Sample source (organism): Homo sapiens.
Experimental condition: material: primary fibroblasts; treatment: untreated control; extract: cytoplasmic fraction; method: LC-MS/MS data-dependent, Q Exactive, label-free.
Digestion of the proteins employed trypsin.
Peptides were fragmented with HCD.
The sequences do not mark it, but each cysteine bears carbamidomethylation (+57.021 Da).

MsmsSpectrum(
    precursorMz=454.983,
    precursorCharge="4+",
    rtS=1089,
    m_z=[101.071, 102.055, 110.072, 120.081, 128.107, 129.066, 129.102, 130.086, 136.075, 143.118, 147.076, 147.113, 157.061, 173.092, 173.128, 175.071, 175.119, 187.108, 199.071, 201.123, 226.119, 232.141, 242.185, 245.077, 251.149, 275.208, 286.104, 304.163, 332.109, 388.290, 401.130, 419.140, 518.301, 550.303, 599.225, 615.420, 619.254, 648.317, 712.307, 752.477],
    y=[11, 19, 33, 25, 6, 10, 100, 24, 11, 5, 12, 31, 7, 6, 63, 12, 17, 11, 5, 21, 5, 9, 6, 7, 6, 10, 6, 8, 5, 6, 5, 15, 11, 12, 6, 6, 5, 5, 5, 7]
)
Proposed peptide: TVSSEDVAEM(+15.99)HNILKK (0.99)
PTMs: oxidation on M10 | Formula: C76H129N21O28S | Calculated mass: 1815.9037 Da | Source protein: Phosphatidylinositol 5-phosphate 4-kinase type-2 beta (PIP4K2B, P78356) | Position in protein: 151-166 | Measured neutral mass: 1815.903 Da | Residues whose order the peaks leave open: T1-V2, S3-D6, A8-M10, N12-I13
Assigned peaks: 129.102 = y1-H2O, 173.128 = a2, 110.072 = imm(H), 147.113 = y1, 130.086 = y1-NH3, 201.123 = b2, 102.055 = imm(E), 419.140 = int(SSED), 550.303 = y9^2+, 518.301 = y9-CH4SO^2+, 275.208 = y2, 752.477 = y6, 615.420 = y5, 388.290 = y3, 332.109 = int(SED), 619.254 = b6